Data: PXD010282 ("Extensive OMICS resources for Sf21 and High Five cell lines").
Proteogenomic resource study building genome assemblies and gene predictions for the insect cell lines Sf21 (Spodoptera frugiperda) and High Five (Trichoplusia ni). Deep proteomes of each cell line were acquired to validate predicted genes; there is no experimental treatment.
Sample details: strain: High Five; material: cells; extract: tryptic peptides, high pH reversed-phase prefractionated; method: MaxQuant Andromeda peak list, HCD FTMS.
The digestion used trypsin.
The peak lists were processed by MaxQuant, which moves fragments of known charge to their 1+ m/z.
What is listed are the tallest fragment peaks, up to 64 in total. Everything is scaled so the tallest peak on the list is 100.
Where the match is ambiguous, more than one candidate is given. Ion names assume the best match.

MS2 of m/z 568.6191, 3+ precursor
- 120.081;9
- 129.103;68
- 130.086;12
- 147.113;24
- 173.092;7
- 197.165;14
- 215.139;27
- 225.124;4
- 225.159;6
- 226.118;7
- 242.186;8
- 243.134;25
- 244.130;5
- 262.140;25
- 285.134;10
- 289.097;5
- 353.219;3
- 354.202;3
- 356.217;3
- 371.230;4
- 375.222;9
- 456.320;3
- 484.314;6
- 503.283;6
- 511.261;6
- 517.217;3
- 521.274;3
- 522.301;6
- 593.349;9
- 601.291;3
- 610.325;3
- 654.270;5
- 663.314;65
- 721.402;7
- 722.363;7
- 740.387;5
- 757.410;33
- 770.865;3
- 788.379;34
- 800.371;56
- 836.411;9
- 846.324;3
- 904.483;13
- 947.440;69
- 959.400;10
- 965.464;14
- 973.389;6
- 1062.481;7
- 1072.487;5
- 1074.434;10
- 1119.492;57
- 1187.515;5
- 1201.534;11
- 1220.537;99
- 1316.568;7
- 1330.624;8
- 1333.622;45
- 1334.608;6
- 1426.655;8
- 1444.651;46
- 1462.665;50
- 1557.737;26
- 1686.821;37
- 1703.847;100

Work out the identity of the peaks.
147.113: y1
262.140: y2
375.222: y3
503.283: y4
663.314: y5
800.371: y6
947.440: y7
1119.492: y9
1220.537: y10
1333.622: y11
1462.665: y12
788.379: y13++
242.186: b2
371.230: b3
484.314: b4
757.410: b7
904.483: b8
521.274: b9++
601.291: b10++
1557.737: b13
129.103: y1-H2O
130.086: y1-NH3
244.130: y2-H2O
1444.651: y12-H2O
225.159: b2-NH3
353.219: b3-H2O
354.202: b3-NH3
740.387: b7-NH3
770.865: b13-NH3++
456.320: a4
1703.847: prec
215.139: internal LT
225.124: internal LE-H2O
243.134: internal LE
285.134: internal FH
289.097: internal C[Carbamidomethyl]Q
356.217: internal LEL
120.081: F immonium

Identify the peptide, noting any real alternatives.
KLELTGDFHC[Carbamidomethyl]QLDK [99%]

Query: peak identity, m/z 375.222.
The ion y3 accounts for m/z 375.222: the last 3 residues (LDK), charge 1+.

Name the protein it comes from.
Speckle targeted PIP5K1A-regulated poly(A) polymerase-like (LOC113496117, A0A7E5VRX5, Trichoplusia ni), residues 185 to 198.

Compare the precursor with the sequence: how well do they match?
Theory gives m/z 568.6189; the error is then +0.4 ppm.